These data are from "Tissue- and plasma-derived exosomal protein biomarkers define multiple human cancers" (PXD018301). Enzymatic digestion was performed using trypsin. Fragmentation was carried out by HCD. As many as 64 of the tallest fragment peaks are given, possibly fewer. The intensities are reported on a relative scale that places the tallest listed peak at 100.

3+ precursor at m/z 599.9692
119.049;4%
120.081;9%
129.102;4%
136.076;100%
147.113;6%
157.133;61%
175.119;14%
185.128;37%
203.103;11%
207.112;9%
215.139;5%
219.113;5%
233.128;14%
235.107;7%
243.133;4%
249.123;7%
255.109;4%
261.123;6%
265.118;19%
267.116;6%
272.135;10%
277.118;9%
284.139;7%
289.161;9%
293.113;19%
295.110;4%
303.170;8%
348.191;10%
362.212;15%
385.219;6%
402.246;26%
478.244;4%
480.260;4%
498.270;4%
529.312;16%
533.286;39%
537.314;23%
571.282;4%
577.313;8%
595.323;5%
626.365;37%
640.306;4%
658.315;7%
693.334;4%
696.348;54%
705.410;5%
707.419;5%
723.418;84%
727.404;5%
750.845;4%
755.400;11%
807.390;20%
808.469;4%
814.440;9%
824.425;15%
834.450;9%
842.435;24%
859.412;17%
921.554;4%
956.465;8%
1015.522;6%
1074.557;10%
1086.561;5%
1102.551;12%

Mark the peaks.
Y immonium = 136.076, a2 = 157.133, y5 = 696.348, y4 = 533.286, b2 = 185.128, b6 = 626.365, y3 = 402.246, b8 = 842.435, y13²⁺ = 807.390, y6 = 859.412, b8-H2O = 824.425, int(PY-CO) = 233.128, y1 = 175.119, b10 = 1102.551, b7 = 755.400, y2-NH3 = 272.135, a10 = 1074.557, a8 = 814.440, y2 = 289.161, y7 = 956.465, y3-NH3 = 385.219, int(PY) = 261.123, int(YM-CO) = 267.116, a7 = 727.404, y11²⁺ = 693.334, int(YM) = 295.110, y12²⁺ = 750.845

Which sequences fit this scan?
ALLDRGESPYYMLNR
Estimated confidence: near certain
Alternative assignments: none in contention

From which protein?
Gag-Pol polyprotein (A0A240FAT1, Mus musculus), residues 1398 to 1412 (other genes whose proteins hold it: 6).

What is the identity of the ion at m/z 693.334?
m/z 693.334 is due to y11²⁺, that is, the last 11 residues (RGESPYYMLNR), charge 2+.